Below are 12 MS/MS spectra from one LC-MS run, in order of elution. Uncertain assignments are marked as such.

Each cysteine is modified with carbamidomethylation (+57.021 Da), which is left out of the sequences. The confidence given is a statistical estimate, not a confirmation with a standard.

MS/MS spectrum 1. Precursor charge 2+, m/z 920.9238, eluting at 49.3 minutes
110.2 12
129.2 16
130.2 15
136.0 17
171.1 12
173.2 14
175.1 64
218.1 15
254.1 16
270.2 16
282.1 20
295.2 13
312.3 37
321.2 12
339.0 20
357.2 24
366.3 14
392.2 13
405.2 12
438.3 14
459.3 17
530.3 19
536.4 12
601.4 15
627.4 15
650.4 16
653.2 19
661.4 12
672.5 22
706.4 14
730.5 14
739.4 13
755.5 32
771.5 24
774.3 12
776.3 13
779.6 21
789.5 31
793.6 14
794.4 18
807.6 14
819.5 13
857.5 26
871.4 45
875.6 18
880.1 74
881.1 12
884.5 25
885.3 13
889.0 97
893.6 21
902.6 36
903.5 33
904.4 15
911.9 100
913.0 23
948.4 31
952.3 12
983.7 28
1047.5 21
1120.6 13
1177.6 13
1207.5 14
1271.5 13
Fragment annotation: 110.2 (H immonium), 175.1 (y1), 282.1 (b2-H2O), 295.2 (y2-NH3), 312.3 (y2), 357.2 (b3), 438.3 (b4-H2O), 459.3 (y3), 530.3 (y4), 601.4 (y5), 672.5 (y6), 771.5 (y14++), 776.3 (b7-H2O), 794.4 (b7), 819.5 (y7), 911.9 (precursor-H2O++), 948.4 (y8), 1047.5 (y9), 1271.5 (y11)
Proposed sequence: (ac)-EQGVNSHVEM(ox)AAAFHR
Reliability: 45%

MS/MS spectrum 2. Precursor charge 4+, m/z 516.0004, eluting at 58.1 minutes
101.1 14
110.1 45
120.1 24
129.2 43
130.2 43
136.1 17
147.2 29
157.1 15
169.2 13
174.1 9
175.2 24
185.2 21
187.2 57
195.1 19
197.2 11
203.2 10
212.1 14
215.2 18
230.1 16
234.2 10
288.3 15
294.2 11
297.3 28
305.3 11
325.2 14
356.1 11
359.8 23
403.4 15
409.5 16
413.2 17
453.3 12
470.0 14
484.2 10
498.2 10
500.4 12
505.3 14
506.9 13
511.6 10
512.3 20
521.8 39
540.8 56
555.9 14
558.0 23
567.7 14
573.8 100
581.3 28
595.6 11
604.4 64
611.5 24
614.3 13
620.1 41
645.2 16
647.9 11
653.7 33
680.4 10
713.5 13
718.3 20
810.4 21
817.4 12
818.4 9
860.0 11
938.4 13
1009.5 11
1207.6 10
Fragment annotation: 101.1 (a2), 110.1 (H immonium), 120.1 (F immonium), 129.2 (b2 or y1-H2O), 136.1 (Y immonium), 147.2 (y1), 212.1 (b3-H2O), 230.1 (b3), 234.2 (y2), 288.3 (y3-NH3), 305.3 (y3), 325.2 (b4-H2O), 359.8 (y6++), 403.4 (y11+++), 470.0 (y8++ or y12-H2O+++), 505.3 (y9++), 511.6 (precursor-H2O++++), 521.8 (y13+++), 540.8 (y14+++), 555.9 (y10++), 573.8 (y15+++), 581.3 (y5), 604.4 (y11++), 611.5 (y16+++), 645.2 (y17+++), 713.5 (y12++), 718.3 (y6), 810.4 (y14++), 860.0 (y15++), 938.4 (y8), 1009.5 (y9), 1207.6 (y11)
Proposed sequence: GATIVGHW(diox)PTAGYHFEASK
Reliability: 90%
PTMs: dioxidation on W8; Calculated mass: 2059.9752 Da; Precursor mass error: -1.3 ppm; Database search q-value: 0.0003

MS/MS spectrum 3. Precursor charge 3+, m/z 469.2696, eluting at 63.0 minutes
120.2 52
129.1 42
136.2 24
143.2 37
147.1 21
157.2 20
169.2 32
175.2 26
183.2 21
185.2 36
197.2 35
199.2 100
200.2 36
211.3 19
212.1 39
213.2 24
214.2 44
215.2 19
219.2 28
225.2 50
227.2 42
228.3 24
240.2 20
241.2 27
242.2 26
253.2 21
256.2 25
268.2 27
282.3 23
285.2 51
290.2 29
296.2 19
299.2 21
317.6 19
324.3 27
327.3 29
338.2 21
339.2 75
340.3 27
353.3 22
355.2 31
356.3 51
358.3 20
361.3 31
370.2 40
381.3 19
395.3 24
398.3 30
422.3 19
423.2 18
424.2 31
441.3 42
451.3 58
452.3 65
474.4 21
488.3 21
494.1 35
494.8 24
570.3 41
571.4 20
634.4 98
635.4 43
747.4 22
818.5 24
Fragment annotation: 120.2 (F immonium), 129.1 (y1-H2O), 147.1 (y1), 199.2 (a2), 227.2 (b2), 370.2 (y10+++), 422.3 (y3 or b5-H2O), 634.4 (y5), 635.4 (y5 M+1), 747.4 (y6), 818.5 (y7)
Proposed sequence: LLAAAFALPDM(ox)KK selected as M+1
Reliability: 99%
PTMs: oxidation on M11; Calculated mass: 1403.7847 Da; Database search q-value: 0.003

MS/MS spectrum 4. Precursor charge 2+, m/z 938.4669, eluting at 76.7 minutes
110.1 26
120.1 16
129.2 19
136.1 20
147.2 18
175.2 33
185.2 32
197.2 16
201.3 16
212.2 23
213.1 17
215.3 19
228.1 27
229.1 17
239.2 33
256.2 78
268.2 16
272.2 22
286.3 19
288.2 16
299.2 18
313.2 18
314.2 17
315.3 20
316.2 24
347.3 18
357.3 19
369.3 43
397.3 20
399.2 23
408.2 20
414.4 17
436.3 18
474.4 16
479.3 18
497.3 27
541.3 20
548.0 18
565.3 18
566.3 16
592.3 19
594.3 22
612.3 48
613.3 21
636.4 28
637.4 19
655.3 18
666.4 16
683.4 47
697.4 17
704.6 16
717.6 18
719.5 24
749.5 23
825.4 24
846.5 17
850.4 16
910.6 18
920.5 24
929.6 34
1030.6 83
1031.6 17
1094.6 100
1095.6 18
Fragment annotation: 120.1 (F immonium), 175.2 (y1), 228.1 (a2), 239.2 (b2-NH3), 256.2 (b2), 369.3 (b3), 479.3 (b4-H2O), 497.3 (b4), 548.0 (y9++), 594.3 (b5-H2O), 612.3 (b5), 613.3 (b5 M+1), 636.4 (y5), 666.4 (b6-NH3), 683.4 (b6), 749.5 (y6), 850.4 (y7), 929.6 (precursor-H2O++), 1094.6 (y9), 1095.6 (y9 M+1)
Proposed sequence: (+26)-TQLQDAVPM(ox)TLGQEFR
Reliability: 90%
PTMs: an acetaldehyde adduct on the N-terminus and oxidation on M9; Calculated mass: 1874.9196 Da; Precursor mass error: -0.2 ppm; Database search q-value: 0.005

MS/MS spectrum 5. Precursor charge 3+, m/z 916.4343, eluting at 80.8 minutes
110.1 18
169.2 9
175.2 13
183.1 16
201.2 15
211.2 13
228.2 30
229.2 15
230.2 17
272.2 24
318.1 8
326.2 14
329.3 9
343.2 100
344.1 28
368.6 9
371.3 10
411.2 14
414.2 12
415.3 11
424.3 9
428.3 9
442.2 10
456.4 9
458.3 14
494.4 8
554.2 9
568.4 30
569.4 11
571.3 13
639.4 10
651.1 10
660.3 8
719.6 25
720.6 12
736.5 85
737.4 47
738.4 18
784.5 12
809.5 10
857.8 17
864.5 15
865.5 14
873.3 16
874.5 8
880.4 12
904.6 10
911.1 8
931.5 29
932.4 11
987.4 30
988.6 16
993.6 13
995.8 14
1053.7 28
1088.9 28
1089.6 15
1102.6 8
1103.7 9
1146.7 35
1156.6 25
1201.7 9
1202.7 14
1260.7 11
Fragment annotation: 110.1 (H immonium), 175.2 (y1), 211.2 (b2-NH3), 228.2 (b2), 272.2 (y2), 326.2 (b3-NH3 or y3-NH3), 343.2 (y3 or b3), 456.4 (b4), 554.2 (b5-NH3), 568.4 (y5), 569.4 (y5 M+1), 571.3 (b5), 639.4 (y6), 736.5 (y7), 737.4 (y7 M+1), 784.5 (y14++), 880.4 (b15++), 931.5 (y16++), 1053.7 (y18++), 1088.9 (y19++), 1103.7 (y10), 1146.7 (y20++), 1202.7 (y11), 1260.7 (y22++)
Proposed sequence: INDLDADEFFEHVVDN(deam)HPAPQAPR
Reliability: 55%
Competing matches: INDLDADEFFEHVVDNHPAPQAPR selected as M+1 (35%)

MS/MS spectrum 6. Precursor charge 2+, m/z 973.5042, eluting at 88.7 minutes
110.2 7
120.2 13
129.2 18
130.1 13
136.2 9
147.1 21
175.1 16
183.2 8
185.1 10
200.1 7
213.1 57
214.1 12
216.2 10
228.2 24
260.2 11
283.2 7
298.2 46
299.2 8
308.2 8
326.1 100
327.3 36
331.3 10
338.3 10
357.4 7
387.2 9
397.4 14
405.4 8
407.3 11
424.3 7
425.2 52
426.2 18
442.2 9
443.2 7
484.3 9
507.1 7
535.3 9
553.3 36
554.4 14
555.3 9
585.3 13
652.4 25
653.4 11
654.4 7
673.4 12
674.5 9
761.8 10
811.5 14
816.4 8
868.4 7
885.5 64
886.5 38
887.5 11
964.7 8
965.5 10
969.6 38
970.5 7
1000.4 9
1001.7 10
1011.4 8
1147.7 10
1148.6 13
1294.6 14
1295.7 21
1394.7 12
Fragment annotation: 120.2 (F immonium), 129.2 (y1-H2O), 147.1 (y1), 185.1 (a2), 213.1 (b2), 260.2 (y2), 298.2 (a3), 308.2 (b3-H2O), 326.1 (b3), 331.3 (y3), 407.3 (b4-H2O), 425.2 (b4), 426.2 (b4 M+1), 535.3 (b5-H2O), 553.3 (b5), 554.4 (b5 M+1), 652.4 (b6), 653.4 (b6 M+1), 673.4 (y6), 761.8 (y13++), 868.4 (y8-NH3), 885.5 (y8), 886.5 (y8 M+1), 964.7 (precursor-H2O++), 1000.4 (y9), 1147.7 (y10), 1294.6 (y11)
Proposed sequence: (+26)-EGIVQVFFDPDRADALK
Reliability: 90%
PTMs: an acetaldehyde adduct on the N-terminus; Calculated mass: 1944.9945 Da; Precursor mass error: -0.3 ppm; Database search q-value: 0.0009

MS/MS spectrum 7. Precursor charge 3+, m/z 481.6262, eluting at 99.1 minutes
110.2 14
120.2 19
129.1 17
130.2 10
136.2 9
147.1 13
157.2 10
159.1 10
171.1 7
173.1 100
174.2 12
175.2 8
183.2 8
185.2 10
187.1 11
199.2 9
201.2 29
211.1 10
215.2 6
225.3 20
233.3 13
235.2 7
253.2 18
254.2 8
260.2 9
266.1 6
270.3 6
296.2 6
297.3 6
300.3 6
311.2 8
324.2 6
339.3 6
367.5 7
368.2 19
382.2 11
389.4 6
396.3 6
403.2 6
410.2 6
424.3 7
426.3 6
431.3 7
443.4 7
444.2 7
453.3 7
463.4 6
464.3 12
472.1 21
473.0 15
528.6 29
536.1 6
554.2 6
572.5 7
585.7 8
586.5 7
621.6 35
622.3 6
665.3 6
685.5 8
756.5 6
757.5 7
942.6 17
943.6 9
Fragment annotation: 129.1 (y1-H2O), 147.1 (y1), 173.1 (a2), 183.2 (b2-H2O), 187.1 (y3++), 201.2 (b2), 253.2 (y7+++), 260.2 (y2), 426.3 (y4-H2O), 443.4 (y8++), 472.1 (y9++), 528.6 (y10++), 572.5 (y5), 621.6 (y12++), 685.5 (y6), 756.5 (y7), 757.5 (b8), 942.6 (y9), 943.6 (y9 M+1)
Proposed sequence: SLADIGEALKAIIK selected as M+1
Reliability: 99%
PTMs: none; Calculated mass: 1440.8552 Da; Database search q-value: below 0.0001

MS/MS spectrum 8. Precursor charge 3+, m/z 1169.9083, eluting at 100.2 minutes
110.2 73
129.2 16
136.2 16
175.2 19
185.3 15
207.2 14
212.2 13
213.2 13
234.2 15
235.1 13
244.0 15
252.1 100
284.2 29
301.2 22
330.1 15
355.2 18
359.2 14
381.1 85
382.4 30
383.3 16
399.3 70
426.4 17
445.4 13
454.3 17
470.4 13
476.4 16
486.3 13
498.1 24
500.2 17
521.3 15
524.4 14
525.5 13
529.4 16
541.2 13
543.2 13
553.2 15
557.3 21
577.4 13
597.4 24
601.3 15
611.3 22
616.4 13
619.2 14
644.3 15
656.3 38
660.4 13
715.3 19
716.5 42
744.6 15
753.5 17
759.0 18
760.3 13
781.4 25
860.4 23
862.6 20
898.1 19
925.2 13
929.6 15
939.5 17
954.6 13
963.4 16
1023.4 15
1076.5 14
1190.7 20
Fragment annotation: 110.2 (H immonium), 175.2 (y1), 234.2 (b2-H2O), 252.1 (b2), 381.1 (b3-H2O), 399.3 (b3), 476.4 (b9++), 611.3 (b5), 716.5 (y6), 744.6 (y12++), 781.4 (b7), 862.6 (y14++), 898.1 (y15++), 929.6 (y8), 954.6 (y16++), 1076.5 (y9 or y19++), 1190.7 (y10)
Proposed sequence: HNFPDAVAVEM(ox)EATAIAHVCHNFNVPFVVVR selected as M+1
Reliability: 99%
PTMs: oxidation on M11; Calculated mass: 3505.7023 Da; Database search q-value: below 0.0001

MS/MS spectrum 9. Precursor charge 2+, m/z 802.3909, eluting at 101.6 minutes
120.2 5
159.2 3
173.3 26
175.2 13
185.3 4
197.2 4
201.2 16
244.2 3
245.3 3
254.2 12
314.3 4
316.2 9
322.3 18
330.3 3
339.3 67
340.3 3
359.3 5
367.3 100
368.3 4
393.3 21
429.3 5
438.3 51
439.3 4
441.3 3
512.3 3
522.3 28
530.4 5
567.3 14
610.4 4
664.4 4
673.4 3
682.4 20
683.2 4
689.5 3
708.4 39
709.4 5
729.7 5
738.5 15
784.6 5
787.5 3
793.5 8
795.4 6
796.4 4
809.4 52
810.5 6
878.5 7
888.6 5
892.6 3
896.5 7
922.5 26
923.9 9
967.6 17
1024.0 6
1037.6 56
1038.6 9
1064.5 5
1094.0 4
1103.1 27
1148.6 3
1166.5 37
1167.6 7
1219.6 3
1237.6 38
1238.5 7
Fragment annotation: 120.2 (F immonium), 159.2 (W immonium), 175.2 (y1), 197.2 (b2), 254.2 (b3), 322.3 (y2), 339.3 (a4), 367.3 (b4), 368.3 (b4 M+1), 393.3 (y3), 438.3 (b5), 439.3 (b5 M+1), 522.3 (y4), 567.3 (b6), 664.4 (b7-H2O), 682.4 (b7), 683.2 (b7 M+1), 708.4 (y5), 709.4 (y5 M+1), 793.5 (precursor-H2O++), 795.4 (b8), 809.4 (y6), 810.5 (y6 M+1), 878.5 (b9-H2O), 896.5 (b9), 922.5 (y7), 1037.6 (y8), 1038.6 (y8 M+1), 1064.5 (b10-H2O), 1148.6 (y9-H2O), 1166.5 (y9), 1167.6 (y9 M+1), 1219.6 (y10-H2O), 1237.6 (y10), 1238.5 (y10 M+1)
Proposed sequence: VN(-nh3)GIAEDLTWEAFR
Reliability: 75%

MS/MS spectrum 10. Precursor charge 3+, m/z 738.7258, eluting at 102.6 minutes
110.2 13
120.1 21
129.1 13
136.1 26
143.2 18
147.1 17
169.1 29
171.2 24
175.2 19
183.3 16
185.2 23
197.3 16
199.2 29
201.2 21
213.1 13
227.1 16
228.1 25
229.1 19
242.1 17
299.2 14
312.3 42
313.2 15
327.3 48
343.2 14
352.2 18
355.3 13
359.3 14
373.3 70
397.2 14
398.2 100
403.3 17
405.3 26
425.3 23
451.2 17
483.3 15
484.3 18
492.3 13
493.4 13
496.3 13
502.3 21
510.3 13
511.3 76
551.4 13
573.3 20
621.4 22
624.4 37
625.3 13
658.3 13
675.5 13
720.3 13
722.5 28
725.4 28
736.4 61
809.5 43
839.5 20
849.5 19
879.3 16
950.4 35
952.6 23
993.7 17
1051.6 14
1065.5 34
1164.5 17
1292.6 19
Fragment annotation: 129.1 (y1-H2O), 136.1 (Y immonium), 147.1 (y1), 171.2 (a2), 199.2 (b2), 299.2 (a3), 327.3 (b3), 373.3 (y3), 398.2 (b4), 425.3 (y7++), 483.3 (a5), 484.3 (y4-H2O), 502.3 (y4), 511.3 (b5), 573.3 (y5), 624.4 (b6), 625.3 (b6 M+1), 736.4 (y6), 809.5 (b8), 849.5 (y7), 950.4 (y8), 1065.5 (y9), 1292.6 (y12)
Proposed sequence: (+26)-TAQALLQGLGGLDTLYAEPEK
Reliability: 90%
PTMs: an acetaldehyde adduct on the N-terminus; Calculated mass: 2213.1580 Da; Precursor mass error: -1.1 ppm; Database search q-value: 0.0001

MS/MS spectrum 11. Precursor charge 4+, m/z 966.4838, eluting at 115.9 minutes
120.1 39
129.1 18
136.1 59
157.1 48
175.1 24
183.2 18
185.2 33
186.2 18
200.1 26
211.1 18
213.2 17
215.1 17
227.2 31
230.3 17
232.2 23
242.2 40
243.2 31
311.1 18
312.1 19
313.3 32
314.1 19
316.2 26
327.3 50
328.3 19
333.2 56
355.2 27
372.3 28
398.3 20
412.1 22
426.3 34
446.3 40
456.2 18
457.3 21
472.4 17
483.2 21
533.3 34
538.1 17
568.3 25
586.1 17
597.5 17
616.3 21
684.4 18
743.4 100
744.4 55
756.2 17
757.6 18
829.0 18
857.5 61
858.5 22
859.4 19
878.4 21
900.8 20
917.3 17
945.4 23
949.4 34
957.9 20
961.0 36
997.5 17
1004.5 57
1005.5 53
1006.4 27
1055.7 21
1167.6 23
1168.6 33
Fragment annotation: 120.1 (F immonium), 136.1 (Y immonium), 157.1 (y1-H2O or a2), 175.1 (y1), 185.2 (b2), 215.1 (y2-NH3), 232.2 (y2), 242.2 (b3), 316.2 (y3-NH3), 333.2 (y3), 355.2 (b4), 372.3 (y7++ or b8++), 426.3 (b5), 446.3 (y4), 483.2 (b6), 533.3 (y5), 743.4 (y7 or b8), 857.5 (y8 or b10), 1004.5 (y9), 1167.6 (y10), 1168.6 (b24++)
Proposed sequence: ALGIAGIFGGEHSGVNGETQNVLLECAYFNPLSITGR selected as M+1
Reliability: 45%
Competing matches: ALGIAGIFGGEHSGVN(deam)GETQNVLLECAYFNPLSITGR (30%)

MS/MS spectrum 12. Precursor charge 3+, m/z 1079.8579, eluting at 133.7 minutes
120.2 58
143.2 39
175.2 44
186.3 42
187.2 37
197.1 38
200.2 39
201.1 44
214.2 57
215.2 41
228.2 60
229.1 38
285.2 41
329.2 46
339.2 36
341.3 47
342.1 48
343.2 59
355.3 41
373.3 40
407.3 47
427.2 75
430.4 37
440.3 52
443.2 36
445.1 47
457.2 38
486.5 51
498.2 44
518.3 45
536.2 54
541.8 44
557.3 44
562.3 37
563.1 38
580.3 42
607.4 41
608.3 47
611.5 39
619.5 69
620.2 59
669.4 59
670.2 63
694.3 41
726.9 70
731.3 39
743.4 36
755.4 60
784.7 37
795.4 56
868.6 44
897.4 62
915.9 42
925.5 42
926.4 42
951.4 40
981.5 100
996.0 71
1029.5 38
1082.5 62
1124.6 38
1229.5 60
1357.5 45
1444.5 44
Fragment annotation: 120.2 (F immonium), 214.2 (b3), 407.3 (y3), 536.2 (y4), 607.4 (y5), 608.3 (b7), 669.4 (b14++), 694.3 (y6), 726.9 (b15++), 795.4 (y7), 897.4 (b18++), 981.5 (y9), 1082.5 (y10), 1124.6 (b12), 1229.5 (y11), 1357.5 (y13)
Proposed sequence: AAAGSHIMLGSQNVDLNLSGAFTGETSAEM(ox)LK selected as M+1
Reliability: 98%
PTMs: oxidation on M30; Calculated mass: 3235.5489 Da; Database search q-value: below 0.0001

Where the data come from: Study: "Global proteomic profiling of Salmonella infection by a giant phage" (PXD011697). The sample: organism: Salmonella enterica serovar Typhimurium; material: cells; medium: M9CA medium with glucose. Enzyme used for proteolysis: trypsin. The spectra were recorded on Orbitrap Fusion Lumos. Fragment m/z values are accurate only to about 0.5.